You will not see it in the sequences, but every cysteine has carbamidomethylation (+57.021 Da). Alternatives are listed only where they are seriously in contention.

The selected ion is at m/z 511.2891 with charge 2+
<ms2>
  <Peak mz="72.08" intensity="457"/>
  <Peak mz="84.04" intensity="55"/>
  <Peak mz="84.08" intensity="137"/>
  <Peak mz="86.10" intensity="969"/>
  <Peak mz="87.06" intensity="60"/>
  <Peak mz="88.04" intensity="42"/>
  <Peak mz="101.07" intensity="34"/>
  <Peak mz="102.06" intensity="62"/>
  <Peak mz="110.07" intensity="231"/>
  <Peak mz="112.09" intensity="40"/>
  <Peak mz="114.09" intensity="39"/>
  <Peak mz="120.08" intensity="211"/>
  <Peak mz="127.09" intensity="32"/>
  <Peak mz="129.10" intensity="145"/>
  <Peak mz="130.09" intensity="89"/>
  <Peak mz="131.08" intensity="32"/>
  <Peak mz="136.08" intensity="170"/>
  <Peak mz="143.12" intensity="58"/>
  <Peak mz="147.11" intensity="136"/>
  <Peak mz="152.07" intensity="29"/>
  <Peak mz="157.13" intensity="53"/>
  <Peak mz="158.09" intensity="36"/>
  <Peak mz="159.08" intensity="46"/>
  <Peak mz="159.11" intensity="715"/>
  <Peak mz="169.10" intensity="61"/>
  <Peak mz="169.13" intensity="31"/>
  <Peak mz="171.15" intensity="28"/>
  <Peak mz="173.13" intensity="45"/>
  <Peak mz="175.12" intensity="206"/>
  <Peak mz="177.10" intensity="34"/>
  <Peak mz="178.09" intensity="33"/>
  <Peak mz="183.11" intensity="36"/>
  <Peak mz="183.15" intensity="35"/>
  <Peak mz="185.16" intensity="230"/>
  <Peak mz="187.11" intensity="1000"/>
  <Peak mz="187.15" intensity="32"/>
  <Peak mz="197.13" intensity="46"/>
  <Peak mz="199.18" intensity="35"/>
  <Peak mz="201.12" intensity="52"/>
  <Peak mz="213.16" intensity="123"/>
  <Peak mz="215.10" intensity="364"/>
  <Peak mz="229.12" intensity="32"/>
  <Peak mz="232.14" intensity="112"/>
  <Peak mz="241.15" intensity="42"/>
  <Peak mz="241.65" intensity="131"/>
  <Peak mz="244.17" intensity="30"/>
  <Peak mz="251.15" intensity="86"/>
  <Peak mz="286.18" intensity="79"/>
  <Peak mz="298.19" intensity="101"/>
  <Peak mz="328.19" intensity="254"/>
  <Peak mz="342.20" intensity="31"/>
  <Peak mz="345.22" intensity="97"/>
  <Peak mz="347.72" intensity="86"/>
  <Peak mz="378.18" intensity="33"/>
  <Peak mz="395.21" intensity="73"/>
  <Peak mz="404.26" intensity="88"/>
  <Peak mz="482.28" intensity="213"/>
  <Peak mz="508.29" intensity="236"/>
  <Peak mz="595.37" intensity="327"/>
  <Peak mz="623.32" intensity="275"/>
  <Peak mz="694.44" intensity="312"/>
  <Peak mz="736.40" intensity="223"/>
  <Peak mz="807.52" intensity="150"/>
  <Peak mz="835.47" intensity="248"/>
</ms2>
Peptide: SVVLDLYGR
Match probability: 99%
Elemental formula: C46H76N12O14
Precursor error: +3.2 ppm
Intensity explained: 57%
Measured neutral mass: 1020.564 Da
Residues the ladder does not order: S1-V2
Ions assigned:
| m/z | ion |
|---|---|
| 72.08 | Imm-V |
| 86.10 | Imm-L/I |
| 88.04 | Imm-D |
| 112.09 | Imm-R-NH3 |
| 136.08 | Imm-Y |
| 158.09 | y1-NH3 |
| 159.11 | a2 |
| 169.10 | b2-H2O |
| 175.12 | y1 |
| 185.16 | internal VL-CO |
| 187.11 | b2 |
| 201.12 | internal LD-CO |
| 213.16 | internal VL |
| 229.12 | internal LD |
| 232.14 | y2 |
| 286.18 | b3 |
| 342.20 | internal LDL |
| 378.18 | y3-NH3 |
| 395.21 | y3 |
| 508.29 | y4 |
| 623.32 | y5 |
| 736.40 | y6 |
| 835.47 | y7 |
Likely co-fragmented peptide: DVIVLHLGR [z=2] - b2 215.10, b3 328.19, y3 345.22, y4 482.28, y5 595.37, y6 694.44, y7 807.52

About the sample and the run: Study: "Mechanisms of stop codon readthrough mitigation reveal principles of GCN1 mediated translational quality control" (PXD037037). Species in the dataset: Caenorhabditis elegans and Homo sapiens. The protein sample was treated with trypsin for digestion. MS instrument: Q Exactive HF | fragmentation: HCD.